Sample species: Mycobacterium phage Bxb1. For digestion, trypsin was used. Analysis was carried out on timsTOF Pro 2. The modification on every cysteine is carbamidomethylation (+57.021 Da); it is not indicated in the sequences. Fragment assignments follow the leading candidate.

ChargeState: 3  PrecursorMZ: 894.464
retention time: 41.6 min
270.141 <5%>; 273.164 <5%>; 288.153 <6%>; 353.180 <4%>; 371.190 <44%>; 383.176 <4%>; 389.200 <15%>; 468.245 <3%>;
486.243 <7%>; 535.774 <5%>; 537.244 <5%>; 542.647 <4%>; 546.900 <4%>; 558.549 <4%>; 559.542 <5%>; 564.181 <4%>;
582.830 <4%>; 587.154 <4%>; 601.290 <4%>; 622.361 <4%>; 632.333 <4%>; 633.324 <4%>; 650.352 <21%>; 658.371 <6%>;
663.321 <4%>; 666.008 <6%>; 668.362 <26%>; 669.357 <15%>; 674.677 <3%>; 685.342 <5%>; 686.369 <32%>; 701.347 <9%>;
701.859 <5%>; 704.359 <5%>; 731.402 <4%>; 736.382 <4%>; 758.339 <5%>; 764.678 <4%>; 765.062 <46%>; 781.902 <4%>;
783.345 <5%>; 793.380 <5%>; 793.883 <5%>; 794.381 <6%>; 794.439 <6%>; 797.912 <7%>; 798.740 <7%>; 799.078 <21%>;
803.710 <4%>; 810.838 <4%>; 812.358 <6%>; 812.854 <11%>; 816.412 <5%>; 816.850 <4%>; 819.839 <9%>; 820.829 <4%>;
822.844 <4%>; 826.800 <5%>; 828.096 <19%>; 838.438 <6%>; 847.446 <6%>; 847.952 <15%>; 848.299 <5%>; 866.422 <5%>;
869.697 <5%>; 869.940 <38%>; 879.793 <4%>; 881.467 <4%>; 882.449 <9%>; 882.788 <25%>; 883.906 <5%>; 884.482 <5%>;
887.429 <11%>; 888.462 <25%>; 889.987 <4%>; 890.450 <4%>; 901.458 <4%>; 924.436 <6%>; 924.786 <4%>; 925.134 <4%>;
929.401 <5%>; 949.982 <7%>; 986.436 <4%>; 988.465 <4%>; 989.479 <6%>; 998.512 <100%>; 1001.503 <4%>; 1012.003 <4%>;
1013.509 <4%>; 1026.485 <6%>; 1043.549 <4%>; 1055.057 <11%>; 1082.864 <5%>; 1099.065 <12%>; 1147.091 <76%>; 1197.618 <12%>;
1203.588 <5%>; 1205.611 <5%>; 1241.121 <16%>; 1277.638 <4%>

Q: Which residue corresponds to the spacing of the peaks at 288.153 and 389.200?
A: Taking the difference yields 101.047, in agreement with threonine (T), residue mass 101.048.

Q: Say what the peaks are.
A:
701.347  y6
887.429  y7
901.458  y16^2
949.982  y17^2
998.512  y18^2
1055.057  y19^2
1147.091  y21^2
1197.618  y22^2
798.740  y22^3
1241.121  y23^2
288.153  b3
389.200  b4
686.369  b7
797.912  b16^2
847.446  b17^2
1099.065  b21^2
1205.611  b23^2
535.774  y9-NH3^2
270.141  b3-H2O
371.190  b4-H2O
468.245  b5-H2O
668.362  b7-H2O
731.402  b15-H2O^2
838.438  b17-H2O^2
658.371  a7
888.462  parent-H2O^3

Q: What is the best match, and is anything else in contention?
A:
1. SLSTPSLPPATLDKADVTWTDNVPR (prob. 0.99)